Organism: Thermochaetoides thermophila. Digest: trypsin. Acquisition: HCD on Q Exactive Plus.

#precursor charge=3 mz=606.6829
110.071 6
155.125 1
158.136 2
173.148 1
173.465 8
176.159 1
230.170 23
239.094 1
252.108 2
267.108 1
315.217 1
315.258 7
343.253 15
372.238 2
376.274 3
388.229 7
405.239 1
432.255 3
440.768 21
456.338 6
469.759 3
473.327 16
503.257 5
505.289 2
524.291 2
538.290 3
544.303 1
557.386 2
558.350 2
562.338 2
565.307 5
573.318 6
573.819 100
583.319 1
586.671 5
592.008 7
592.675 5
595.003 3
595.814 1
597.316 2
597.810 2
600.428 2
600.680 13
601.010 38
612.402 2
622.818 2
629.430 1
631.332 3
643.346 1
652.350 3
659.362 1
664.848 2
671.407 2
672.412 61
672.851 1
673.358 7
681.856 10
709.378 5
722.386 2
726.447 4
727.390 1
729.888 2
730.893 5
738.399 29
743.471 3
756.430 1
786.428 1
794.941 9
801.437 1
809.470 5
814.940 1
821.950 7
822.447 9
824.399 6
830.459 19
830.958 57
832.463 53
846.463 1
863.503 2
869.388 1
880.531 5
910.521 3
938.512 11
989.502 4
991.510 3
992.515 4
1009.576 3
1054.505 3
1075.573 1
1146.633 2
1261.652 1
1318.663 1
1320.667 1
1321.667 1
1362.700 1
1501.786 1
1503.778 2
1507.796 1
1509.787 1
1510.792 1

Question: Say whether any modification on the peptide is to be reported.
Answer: Modified: yes (a TMT 6/10/11-plex tag on the N-terminus and a TMT 6/10/11-plex tag on K11).

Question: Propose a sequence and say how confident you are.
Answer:
1. (tmt)-IITDHEHNRPK(tmt) (high, 99%)

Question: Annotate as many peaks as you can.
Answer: immonium H (110.071), whole tag (230.170), int. HN (252.108), int. HE (267.108), y3++ (315.217), a1 (315.258), b1 (343.253), y4++ (372.238), y1 (376.274), b5++ (405.239), y5-NH3++ (432.255), y5++ (440.768), b2 (456.338), b6++ (469.759), y2 (473.327), y6++ (505.289), b7++ (538.290), b3 (557.386), y7-NH3++ (565.307), y7++ (573.819), p-H2O+++ (600.680), p-NH3+++ (601.010), y3-NH3 (612.402), y8-NH3++ (622.818), y3 (629.430), y8++ (631.332), b9-NH3++ (664.848), b4 (672.412), y9-H2O++ (672.851), b9++ (673.358), y9++ (681.856), y4-NH3 (726.447), y10-NH3++ (729.888), y10++ (738.399), y4 (743.471), b5 (809.470), y5-NH3 (863.503), y5 (880.531), a6 (910.521), b6 (938.512), y6 (1009.576), b7 (1075.573), y7 (1146.633), y8 (1261.652), y9 (1362.700)

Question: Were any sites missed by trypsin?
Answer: No.